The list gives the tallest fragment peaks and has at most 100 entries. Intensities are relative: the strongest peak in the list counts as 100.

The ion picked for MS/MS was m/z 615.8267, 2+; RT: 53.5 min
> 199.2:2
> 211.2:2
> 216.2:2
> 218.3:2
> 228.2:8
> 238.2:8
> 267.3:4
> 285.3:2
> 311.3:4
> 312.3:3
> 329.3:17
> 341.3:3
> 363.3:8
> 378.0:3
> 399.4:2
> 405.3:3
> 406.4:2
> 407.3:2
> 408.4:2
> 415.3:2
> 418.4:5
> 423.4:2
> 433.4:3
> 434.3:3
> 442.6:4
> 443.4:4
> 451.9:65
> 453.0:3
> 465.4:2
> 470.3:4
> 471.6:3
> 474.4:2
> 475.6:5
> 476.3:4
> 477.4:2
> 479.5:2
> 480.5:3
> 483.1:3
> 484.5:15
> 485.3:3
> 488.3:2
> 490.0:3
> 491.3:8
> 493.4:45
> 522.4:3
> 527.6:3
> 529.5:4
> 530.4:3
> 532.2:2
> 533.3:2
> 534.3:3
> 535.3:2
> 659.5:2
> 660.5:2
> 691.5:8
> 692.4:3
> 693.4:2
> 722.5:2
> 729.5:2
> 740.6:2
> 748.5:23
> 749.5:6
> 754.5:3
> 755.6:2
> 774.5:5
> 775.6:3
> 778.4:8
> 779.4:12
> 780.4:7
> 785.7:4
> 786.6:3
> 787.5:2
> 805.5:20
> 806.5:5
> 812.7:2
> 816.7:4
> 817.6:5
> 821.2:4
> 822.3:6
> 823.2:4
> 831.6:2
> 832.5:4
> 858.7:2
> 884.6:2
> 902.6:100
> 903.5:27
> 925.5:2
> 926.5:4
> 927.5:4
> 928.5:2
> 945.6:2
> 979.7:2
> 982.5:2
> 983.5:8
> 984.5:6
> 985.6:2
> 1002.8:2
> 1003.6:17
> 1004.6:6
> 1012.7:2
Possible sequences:
1) INTPGGSLQSTR | 0.99
Mods: none | Molecular formula: C50H87N17O19 | Calculated mass: 1229.6364 Da | Mass error: +2.0 ppm | Matched intensity: 59% | Bond coverage: 7 of 11 | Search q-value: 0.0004 | Observed mass: 1229.639 Da | Residues the ladder does not order: I1-N2, S7-L8, S10-R12
What each peak is: 363.3: y3; 491.3: y4; 691.5: y6; 748.5: y7; 805.5: y8; 902.6: y9; 451.9: y9^2+; 1003.6: y10; 228.2: b2; 329.3: b3; 884.6: y9-H2O; 493.4: y10-H2O^2+; 211.2: b2-NH3; 311.3: b3-H2O; 408.4: b4-H2O; 522.4: b6-H2O; 722.5: b8-H2O; 692.4: y6 isotope; 749.5: y7 isotope; 806.5: y8 isotope; 903.5: y9 isotope; 1004.6: y10 isotope

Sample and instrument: Conditions of this sample: organism: Bdellovibrio bacteriovorus; material: cells; extract: sucrose gradient top fraction (soluble cytosolic proteins); method: LTQ Orbitrap Velos, CID, 120 min stepped gradient. Digestion protease: trypsin. Fragmentation technique: CID. Fragment tolerance: 0.5 m/z.